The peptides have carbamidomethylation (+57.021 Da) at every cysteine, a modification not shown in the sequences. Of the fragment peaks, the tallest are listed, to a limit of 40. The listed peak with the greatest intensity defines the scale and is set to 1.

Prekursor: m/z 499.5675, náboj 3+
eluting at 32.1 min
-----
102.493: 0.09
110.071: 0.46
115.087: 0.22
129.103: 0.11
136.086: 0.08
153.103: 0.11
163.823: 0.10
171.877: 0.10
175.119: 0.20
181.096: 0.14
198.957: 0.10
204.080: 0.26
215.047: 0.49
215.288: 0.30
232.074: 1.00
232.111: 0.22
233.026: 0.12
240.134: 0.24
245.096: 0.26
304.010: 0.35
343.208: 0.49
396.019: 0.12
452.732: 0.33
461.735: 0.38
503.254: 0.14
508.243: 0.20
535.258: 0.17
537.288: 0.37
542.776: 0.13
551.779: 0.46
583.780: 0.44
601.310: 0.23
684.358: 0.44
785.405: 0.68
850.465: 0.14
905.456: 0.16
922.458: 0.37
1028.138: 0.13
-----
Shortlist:
1) ACVPM[Oxidation]HTFGHPAR	99%
Fragment ions:
-----
102.493: 0.09 (?)
110.071: 0.46 (immonium H)
115.087: 0.22 (?)
129.103: 0.11 (?)
136.086: 0.08 (?)
153.103: 0.11 (?)
163.823: 0.10 (?)
171.877: 0.10 (?)
175.119: 0.20 (y1+)
181.096: 0.14 (?)
198.957: 0.10 (?)
204.080: 0.26 (a2+)
215.047: 0.49 (?)
215.288: 0.30 (?)
232.074: 1.00 (b2+)
232.111: 0.22 (?)
233.026: 0.12 (?)
240.134: 0.24 (?)
245.096: 0.26 (internal PM[Oxidation])
304.010: 0.35 (?)
343.208: 0.49 (y3+)
396.019: 0.12 (?)
452.732: 0.33 (y8-H2O++)
461.735: 0.38 (y8++)
503.254: 0.14 (y9-CH4SO++)
508.243: 0.20 (?)
535.258: 0.17 (y9++)
537.288: 0.37 (y5+)
542.776: 0.13 (?)
551.779: 0.46 (y10-CH4SO++)
583.780: 0.44 (y10++)
601.310: 0.23 (?)
684.358: 0.44 (y6+)
785.405: 0.68 (y7+)
850.465: 0.14 (?)
905.456: 0.16 (?)
922.458: 0.37 (y8+)
1028.138: 0.13 (?)
-----

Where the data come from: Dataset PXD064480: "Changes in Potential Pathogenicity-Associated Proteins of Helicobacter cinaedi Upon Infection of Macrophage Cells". The origin of the sample is Helicobacter cinaedi CCUG 18818 = ATCC BAA-847. Proteome of Helicobacter cinaedi strain BAA-847 was profiled under standard culture conditions and after 24 h infection of M1-type macrophages derived from donor blood, to find proteins linked to pathogenicity and foam cell formation. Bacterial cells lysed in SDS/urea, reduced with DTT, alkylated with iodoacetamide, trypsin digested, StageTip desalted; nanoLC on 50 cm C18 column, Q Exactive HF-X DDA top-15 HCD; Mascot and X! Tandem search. The sample: strain: ATCC BAA-847. Proteins were subjected to digestion with trypsin.